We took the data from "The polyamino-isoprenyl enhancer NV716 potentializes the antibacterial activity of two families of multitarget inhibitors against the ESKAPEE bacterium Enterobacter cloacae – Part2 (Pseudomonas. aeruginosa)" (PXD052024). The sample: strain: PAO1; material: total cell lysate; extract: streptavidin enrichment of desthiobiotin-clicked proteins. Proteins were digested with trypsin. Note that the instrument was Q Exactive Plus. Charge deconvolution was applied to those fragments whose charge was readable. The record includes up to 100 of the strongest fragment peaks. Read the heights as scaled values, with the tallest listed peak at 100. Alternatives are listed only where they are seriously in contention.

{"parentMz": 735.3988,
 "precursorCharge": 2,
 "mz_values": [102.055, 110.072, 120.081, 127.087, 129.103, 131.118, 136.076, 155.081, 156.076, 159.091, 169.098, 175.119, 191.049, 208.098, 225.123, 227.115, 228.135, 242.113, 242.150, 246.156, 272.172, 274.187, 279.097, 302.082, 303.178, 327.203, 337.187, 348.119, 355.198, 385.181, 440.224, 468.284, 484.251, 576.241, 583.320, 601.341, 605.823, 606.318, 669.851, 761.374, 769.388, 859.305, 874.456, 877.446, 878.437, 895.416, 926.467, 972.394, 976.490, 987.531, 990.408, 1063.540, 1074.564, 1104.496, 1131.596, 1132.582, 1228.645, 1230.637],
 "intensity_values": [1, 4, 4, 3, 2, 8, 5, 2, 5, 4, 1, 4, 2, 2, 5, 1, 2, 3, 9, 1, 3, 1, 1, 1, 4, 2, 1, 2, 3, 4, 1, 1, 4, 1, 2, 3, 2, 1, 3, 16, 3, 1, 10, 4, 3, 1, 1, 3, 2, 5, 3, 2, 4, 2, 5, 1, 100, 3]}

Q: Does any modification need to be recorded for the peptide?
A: Yes, the following: carbamidomethylation on C8.

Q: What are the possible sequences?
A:
- IQPGSLLC(+57.02)NAIGAR - confident

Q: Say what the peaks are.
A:
127.087	internal-PG-CO
155.081	internal-PG
175.119	y1
225.123	b2-NH3
242.113	internal-PGS
242.150	b2
246.156	y2
303.178	y3
355.198	internal-PGSL
468.284	internal-PGSLL
601.341	y6
605.823	y12-H2O++
606.318	y12-NH3++
669.851	y13-H2O++
761.374	y7
874.456	y8
987.531	y9
1074.564	y10
1131.596	y11
1228.645	y12

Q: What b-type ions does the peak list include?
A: b2.

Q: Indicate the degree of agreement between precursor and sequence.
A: The theoretical value, m/z 735.3983, yields a relative error of +0.7 ppm.

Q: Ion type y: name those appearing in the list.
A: y1, y2, y3, y6, y7, y8, y9, y10, y11 and y12.

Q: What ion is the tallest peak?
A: Assignment for m/z 1228.645: y12, i.e. the last 12 residues (PGSLLCNAIGAR), charge 1+.